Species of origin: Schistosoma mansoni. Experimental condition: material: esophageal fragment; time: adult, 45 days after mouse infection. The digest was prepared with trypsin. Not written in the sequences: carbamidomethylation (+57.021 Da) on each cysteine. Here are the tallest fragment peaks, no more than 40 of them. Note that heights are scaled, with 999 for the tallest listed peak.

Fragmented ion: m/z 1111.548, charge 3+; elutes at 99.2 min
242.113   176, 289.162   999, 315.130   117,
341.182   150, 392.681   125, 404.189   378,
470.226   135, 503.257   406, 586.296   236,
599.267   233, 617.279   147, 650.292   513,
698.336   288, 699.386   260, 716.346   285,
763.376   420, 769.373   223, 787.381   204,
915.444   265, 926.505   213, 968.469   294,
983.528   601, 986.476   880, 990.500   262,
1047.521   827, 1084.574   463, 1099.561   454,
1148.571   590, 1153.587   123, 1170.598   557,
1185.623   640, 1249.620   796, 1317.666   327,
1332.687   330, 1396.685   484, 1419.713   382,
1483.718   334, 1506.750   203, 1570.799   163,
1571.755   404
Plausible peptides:
1. TGTVEEVAQAIAFLSSSASSFTTGNLLM[Oxidation]VDGGR, probability 99%
Monoisotopic mass: 3331.6242 Da
Explained intensity: 92%
Backbone bonds with an ion: 19 of 32
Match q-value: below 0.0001
Taxon: Schistosoma mansoni
Residues the ladder does not order: T1-E6, L14-S19, N25-L26, G31-R33
What each peak is:
242.113   176 = b3-H2O, 289.162   999 = y3, 315.130   117 = ?,
341.182   150 = b4-H2O, 392.681   125 = ?, 404.189   378 = y4,
470.226   135 = b5-H2O, 503.257   406 = y5, 586.296   236 = y6-CH4SO,
599.267   233 = b6-H2O, 617.279   147 = b6, 650.292   513 = y6,
698.336   288 = b7-H2O, 699.386   260 = ?, 716.346   285 = b7,
763.376   420 = y7, 769.373   223 = b8-H2O, 787.381   204 = b8,
915.444   265 = b9, 926.505   213 = y9-CH4SO, 968.469   294 = b10-H2O,
983.528   601 = y10-CH4SO, 986.476   880 = b10, 990.500   262 = y9,
1047.521   827 = y10, 1084.574   463 = y11-CH4SO, 1099.561   454 = b11,
1148.571   590 = y11, 1153.587   123 = ?, 1170.598   557 = b12,
1185.623   640 = y12-CH4SO, 1249.620   796 = y12, 1317.666   327 = b13,
1332.687   330 = y13-CH4SO, 1396.685   484 = y13, 1419.713   382 = y14-CH4SO,
1483.718   334 = y14, 1506.750   203 = y15-CH4SO, 1570.799   163 = ?,
1571.755   404 = ?